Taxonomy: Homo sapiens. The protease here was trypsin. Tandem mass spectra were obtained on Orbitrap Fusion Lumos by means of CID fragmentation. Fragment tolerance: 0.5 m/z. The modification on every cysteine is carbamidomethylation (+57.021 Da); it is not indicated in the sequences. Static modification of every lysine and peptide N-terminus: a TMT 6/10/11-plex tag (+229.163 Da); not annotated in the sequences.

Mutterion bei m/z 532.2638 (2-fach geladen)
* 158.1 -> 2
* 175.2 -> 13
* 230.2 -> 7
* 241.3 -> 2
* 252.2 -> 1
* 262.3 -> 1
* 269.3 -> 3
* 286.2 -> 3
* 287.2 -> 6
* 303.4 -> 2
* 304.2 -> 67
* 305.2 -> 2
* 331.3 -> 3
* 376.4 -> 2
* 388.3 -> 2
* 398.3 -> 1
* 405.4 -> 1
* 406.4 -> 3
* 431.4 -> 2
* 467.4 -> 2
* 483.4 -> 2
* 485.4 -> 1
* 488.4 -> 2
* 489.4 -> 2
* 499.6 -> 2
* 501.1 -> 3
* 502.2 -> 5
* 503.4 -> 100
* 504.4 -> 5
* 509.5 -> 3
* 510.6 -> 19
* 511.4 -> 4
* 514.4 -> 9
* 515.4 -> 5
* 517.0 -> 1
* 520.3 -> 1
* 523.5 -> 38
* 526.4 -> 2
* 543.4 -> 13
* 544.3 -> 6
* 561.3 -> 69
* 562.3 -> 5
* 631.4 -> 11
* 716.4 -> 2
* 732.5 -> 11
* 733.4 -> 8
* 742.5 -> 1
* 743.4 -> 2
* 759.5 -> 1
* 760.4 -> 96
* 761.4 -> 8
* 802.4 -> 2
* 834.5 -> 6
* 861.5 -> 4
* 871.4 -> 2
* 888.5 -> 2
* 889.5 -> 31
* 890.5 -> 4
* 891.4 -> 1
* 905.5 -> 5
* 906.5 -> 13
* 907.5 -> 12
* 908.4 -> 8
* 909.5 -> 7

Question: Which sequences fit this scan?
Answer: TGDQEER
Match confidence: secure

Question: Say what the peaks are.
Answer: y1 = 175.2, y2-H2O = 286.2, y2-NH3 = 287.2, y2 = 304.2, b1 = 331.3, b3 = 503.4, b3 isotope = 504.4, parent-H2O 2+ = 523.5, y4-H2O = 543.4, y4 = 561.3, y4 isotope = 562.3, b4 = 631.4, a5 = 732.5, y6 = 733.4, b5 = 760.4, b5 isotope = 761.4, a6 = 861.5, b6-H2O = 871.4, b6 = 889.5, b6 isotope = 890.5